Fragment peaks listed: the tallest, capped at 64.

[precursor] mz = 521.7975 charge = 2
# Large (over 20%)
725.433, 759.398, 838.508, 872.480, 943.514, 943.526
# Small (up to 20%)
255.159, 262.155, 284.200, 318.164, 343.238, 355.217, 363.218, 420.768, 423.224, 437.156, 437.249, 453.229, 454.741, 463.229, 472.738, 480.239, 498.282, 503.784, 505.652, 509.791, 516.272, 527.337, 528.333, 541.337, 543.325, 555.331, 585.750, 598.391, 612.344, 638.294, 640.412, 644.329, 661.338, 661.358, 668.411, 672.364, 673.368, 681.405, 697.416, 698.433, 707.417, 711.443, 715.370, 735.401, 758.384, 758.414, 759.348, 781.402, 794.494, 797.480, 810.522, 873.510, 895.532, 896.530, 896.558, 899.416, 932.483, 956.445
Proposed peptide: VALSRPTIGE
Confidence: confident
Elemental formula: C45H79N13O15; Error: -1.4 ppm; Intensity explained: 57%; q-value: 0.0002; Observed mass: 1041.580 Da; Termini: one end was not made by the enzyme; Stretches of unproven order: P6-T7
Identified fragments: 318.164 -> y3, 516.272 -> y5, 672.364 -> y6, 759.398 -> y7, 872.480 -> y8, 943.526 -> y9, 284.200 -> b3, 527.337 -> b5, 725.433 -> b7, 363.218 -> b7^2, 838.508 -> b8, 895.532 -> b9, 255.159 -> b5-H2O^2, 707.417 -> b7-H2O, 810.522 -> a8, 896.530 -> b9 13C

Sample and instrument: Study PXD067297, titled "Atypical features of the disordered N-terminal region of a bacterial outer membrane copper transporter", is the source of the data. The sample was prepared from Caulobacter vibrioides NA1000. Sample conditions: strain: NA1000; medium: PYE. For digestion, trypsin was used. Spectra were acquired on timsTOF Pro.